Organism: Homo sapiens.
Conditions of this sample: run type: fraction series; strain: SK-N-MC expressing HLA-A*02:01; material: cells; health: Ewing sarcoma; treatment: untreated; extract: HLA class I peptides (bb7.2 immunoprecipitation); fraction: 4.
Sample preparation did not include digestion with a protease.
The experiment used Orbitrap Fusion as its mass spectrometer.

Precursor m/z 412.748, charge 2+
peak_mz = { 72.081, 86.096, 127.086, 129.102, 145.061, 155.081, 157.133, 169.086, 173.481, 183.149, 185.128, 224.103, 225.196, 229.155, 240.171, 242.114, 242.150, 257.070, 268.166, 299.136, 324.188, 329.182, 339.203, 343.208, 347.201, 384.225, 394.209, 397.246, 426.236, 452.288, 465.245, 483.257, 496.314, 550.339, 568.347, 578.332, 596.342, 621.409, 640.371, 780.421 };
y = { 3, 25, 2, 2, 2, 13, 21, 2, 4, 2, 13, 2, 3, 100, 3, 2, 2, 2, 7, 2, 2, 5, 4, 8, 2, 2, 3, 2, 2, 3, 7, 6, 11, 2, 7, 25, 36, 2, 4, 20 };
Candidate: ALGSPGLPL, confident
Mods: none
Monoisotopic mass: 823.4804 Da
Matched intensity: 81%
Bonds covered: 6 of 8
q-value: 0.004
Species: Homo sapiens
Precursor neutral mass: 823.481 Da
Order not shown by the fragments: A1-L2, P8-L9
Interpreted peaks:
immonium L/I: 86.096
PG-CO internal: 127.086
GS internal: 145.061
PG internal: 155.081
a(2): 157.133
b(2): 185.128
GSP-H2O internal: 224.103
y(2): 229.155
GSP internal: 242.114
b(3): 242.150
PGL internal: 268.166
GSPG internal: 299.136
b(4): 329.182
b(5): 426.236
b(6)-H2O: 465.245
b(6): 483.257
y(5): 496.314
a(7): 568.347
b(7)-H2O: 578.332
b(7): 596.342
y(7): 640.371